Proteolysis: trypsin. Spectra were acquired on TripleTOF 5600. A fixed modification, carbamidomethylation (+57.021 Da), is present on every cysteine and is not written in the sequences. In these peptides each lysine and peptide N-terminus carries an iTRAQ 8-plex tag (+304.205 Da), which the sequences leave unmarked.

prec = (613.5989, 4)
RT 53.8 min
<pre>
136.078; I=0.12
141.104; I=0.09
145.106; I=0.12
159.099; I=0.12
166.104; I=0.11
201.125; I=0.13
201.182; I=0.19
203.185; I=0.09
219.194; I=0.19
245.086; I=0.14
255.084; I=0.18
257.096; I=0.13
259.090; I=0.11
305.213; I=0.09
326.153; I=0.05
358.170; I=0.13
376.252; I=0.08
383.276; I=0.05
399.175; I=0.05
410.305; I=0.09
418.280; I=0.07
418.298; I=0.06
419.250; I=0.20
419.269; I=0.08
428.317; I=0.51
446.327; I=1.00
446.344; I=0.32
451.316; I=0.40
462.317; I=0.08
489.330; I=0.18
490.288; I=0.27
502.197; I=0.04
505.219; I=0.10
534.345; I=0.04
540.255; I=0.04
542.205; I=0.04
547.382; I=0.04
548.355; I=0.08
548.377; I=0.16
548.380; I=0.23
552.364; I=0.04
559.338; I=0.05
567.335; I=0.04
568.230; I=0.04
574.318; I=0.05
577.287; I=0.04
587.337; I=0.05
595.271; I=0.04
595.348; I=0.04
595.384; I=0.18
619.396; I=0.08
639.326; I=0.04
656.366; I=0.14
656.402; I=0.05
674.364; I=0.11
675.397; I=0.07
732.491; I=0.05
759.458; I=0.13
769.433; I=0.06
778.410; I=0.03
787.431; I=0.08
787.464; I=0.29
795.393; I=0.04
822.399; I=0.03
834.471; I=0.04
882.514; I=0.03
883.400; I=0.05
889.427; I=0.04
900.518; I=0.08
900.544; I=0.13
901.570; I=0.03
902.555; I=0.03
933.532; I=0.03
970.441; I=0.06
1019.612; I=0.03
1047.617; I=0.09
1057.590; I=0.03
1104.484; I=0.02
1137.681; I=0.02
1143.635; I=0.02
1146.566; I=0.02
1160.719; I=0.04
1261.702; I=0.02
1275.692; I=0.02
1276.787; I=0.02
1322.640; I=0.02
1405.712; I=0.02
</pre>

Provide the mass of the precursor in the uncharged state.
The expression (m/z − 1.00728) × 4 evaluates to 2450.366 Da.

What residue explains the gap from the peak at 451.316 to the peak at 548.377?
The separation is 97.061, consistent with proline (P) at residue mass 97.053.

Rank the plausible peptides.
1. NAPSIIFIDEIDSIAPK (very strong, 99%)

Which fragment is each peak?
cleaved tag 305.213; b1 419.250; y1 451.316; b2 490.288; y2 548.377; b3 587.337; y3 619.396; b4-H2O 656.366; b4 674.364; y4 732.491; b5 787.464; b6 900.544; a7 1019.612; b7 1047.617; b8 1160.719

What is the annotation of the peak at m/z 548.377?
Ion: y2. m/z: 548.377. Corresponds to the last 2 residues (PK), charge 1+.

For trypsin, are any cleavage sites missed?
Missed cleavages: none.